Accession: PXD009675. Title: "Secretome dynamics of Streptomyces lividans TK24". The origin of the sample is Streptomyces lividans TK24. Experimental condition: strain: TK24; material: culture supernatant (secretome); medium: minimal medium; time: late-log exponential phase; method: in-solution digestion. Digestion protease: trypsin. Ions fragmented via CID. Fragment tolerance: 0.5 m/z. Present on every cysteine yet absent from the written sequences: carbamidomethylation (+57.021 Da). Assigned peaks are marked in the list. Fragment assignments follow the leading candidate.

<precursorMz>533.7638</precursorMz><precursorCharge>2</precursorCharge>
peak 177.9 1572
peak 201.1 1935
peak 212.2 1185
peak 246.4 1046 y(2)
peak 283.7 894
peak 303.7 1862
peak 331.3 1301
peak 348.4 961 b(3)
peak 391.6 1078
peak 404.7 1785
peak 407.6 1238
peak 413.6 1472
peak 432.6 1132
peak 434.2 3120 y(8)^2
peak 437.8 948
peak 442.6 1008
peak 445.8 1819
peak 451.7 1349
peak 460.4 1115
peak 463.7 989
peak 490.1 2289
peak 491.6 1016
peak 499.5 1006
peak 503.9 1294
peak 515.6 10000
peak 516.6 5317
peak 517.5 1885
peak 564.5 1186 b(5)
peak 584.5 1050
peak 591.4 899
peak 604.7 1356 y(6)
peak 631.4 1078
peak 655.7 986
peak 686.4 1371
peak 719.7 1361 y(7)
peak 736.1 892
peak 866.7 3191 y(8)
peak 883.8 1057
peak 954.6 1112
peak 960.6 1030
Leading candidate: TVM(+15.99)DTVTGAR (confidence 0.99)
Modifications: oxidation on M3
Elemental formula: C42H75N13O17S
Monoisotopic mass: 1065.5125 Da
Error: +0.6 ppm
Explained intensity: 18%
Cleavages seen: 5 of 9
From protein: Penicillin binding protein (SLIV_28340, A0ABM5R9F4)
Species: Streptomyces lividans
Order taken from the database: T1-V2, V6-G8, A9-R10